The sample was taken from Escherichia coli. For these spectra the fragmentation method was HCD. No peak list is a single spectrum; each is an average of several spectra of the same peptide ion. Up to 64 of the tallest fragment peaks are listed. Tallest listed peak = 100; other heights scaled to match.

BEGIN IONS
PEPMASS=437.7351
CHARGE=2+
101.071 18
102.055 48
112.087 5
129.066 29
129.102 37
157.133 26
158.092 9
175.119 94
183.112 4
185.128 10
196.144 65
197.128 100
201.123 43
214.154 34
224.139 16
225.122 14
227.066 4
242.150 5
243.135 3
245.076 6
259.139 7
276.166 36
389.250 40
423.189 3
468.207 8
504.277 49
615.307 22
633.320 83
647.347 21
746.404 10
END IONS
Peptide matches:
- QIEDLTR	very strong, 99%
Modified residues: none | Elemental formula: C36H63N11O14 | Calculated monoisotopic mass: 873.4556 Da
Annotation:
ion	m/z
y1	175.119
y5	633.320
y4	504.277
E immonium	102.055
y3	389.250
y2	276.166
a2	214.154
y5-H2O	615.307
a1	101.071
b2-H2O	224.139
b2-NH3	225.122
y6	746.404
y1-NH3	158.092
b4-H2O	468.207
y2-NH3	259.139
ED internal	245.076
R-NH3 immonium	112.087
b2	242.150
ED-H2O internal	227.066
IE internal	243.135